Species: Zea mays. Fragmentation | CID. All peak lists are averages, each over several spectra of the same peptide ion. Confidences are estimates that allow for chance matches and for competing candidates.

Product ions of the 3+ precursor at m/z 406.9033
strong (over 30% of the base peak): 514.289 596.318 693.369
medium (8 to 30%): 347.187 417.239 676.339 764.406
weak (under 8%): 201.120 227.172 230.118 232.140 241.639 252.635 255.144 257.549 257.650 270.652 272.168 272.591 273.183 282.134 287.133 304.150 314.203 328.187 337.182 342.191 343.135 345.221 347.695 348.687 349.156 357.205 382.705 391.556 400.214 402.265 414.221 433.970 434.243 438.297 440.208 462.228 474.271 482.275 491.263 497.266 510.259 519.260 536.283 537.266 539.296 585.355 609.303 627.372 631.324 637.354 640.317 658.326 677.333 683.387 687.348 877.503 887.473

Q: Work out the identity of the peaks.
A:
y7	693.369
y6	596.318
y8	764.406
y7 2+	347.187
y7-NH3	676.339
y5	539.296
y3	345.221
int PGGHLG	519.260
y8 2+	382.705
b3	342.191
y4 2+	241.639
y4	482.275
int PGGH	349.156
b2	227.172
y2	232.140
y7 2+ isotope	347.695
a3	314.203
y7-NH3 isotope	677.333

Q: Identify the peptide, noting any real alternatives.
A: LLDLAPGGHLGR (confident, 99%)

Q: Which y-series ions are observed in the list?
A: y2, y3, y4, y5, y6, y7 and y8.